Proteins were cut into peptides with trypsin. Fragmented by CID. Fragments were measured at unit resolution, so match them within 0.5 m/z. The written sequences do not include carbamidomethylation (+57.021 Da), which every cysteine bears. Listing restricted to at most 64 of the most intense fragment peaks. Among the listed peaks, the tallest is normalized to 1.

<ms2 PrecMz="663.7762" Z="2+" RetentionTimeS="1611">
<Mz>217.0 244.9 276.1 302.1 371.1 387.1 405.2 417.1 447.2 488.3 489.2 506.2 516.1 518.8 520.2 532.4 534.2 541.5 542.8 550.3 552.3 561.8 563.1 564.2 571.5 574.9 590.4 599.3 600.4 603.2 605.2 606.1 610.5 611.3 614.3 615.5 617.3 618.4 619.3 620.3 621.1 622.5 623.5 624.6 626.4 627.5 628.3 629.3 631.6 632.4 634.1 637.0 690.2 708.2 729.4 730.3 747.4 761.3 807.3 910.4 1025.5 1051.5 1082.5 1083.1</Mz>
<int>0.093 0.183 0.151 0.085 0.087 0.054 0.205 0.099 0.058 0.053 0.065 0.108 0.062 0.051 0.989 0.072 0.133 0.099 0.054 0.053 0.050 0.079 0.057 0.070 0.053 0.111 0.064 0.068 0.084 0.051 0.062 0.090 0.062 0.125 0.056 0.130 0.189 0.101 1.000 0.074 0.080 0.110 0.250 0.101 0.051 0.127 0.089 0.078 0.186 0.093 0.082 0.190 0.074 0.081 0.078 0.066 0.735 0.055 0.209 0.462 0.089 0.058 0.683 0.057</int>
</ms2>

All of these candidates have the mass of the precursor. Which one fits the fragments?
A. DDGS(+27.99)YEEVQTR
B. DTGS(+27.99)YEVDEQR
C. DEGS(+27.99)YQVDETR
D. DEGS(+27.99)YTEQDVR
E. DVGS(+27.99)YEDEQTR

Pick C, DEGS(+27.99)YQVDETR.

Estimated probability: 90%
Peak assignments:
217.0 a2
276.1 y2
302.1 b3
387.1 y3-18
405.2 y3
417.1 b4
520.2 y4
619.3 y5
620.3 y5+i
690.2 b6-18
708.2 b6
729.4 y6-18
747.4 y6
807.3 b7
910.4 y7
1025.5 y8
1051.5 b9
1082.5 y9